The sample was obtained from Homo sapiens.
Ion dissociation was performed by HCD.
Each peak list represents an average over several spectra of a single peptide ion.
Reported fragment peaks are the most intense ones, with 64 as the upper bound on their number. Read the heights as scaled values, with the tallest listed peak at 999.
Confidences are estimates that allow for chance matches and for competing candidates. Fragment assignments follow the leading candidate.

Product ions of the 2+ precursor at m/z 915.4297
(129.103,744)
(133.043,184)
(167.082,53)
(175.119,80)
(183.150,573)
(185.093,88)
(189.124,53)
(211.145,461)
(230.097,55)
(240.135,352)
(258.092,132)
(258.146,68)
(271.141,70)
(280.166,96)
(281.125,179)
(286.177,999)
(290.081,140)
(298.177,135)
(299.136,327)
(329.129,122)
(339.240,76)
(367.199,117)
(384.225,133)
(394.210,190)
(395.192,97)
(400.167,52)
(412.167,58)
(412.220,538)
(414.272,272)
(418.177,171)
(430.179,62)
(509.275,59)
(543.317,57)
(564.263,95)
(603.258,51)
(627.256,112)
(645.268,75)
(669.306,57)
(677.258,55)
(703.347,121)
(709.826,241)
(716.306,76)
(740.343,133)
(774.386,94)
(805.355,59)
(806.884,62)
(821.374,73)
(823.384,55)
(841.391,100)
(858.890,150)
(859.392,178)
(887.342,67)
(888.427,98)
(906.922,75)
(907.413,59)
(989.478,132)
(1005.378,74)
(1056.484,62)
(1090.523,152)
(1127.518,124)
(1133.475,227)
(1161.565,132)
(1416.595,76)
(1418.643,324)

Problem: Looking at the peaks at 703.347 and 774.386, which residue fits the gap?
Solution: Peak-to-peak difference 71.039; matches alanine (A), residue mass 71.037.

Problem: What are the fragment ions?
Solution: 189.124 y2+; 286.177 y3+; 414.272 y4+; 543.317 y5+; 703.347 y6+; 774.386 y7+; 888.427 y8+; 989.478 y9+; 1090.523 y10+; 1161.565 y11+; 1418.643 y13+; 709.826 y13++; 858.890 y16++; 211.145 b2+; 298.177 b3+; 412.220 b4+; 509.275 b5+; 669.306 b6+; 740.343 b7+; 841.391 b8+; 1056.484 b10+; 1127.518 b11+; 1416.595 b13+; 821.374 b15++; 280.166 b3-H2O+; 394.210 b4-H2O+; 395.192 b4-NH3+; 823.384 b8-H2O+; 183.150 a2+; 384.225 a4+; 906.922 precursor-NH3++; 167.082 int PS-H2O; 185.093 int PS; 230.097 int PC(cam)-CO; 240.135 int EK-H2O; 258.092 int PC(cam); 258.146 int EK; 281.125 int PSN-H2O; 290.081 int C(cam)E; 299.136 int PSN; 329.129 int PC(cam)A; 339.240 int KPI; 400.167 int C(cam)EK-H2O; 418.177 int C(cam)EK; 430.179 int PC(cam)AT; 627.256 int PSNPC(cam)A; 645.268 int PC(cam)ATTN; 133.043 immonium C(cam); 859.392 y16++ iso1; 907.413 precursor-NH3++ iso1

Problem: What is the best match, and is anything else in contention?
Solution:
- LPSNPC(cam)ATTNAC(cam)EKPIG, 0.99

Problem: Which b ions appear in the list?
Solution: b2, b3, b4, b5, b6, b7, b8, b10, b11, b13 and b15.

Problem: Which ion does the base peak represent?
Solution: At m/z 286.177 the ion is y3+, which denotes the last 3 residues (PIG), charge 1+.

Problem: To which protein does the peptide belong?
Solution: Keratin, type I cuticular Ha3-II (KRT33B, Q14525), residues 367 to 383.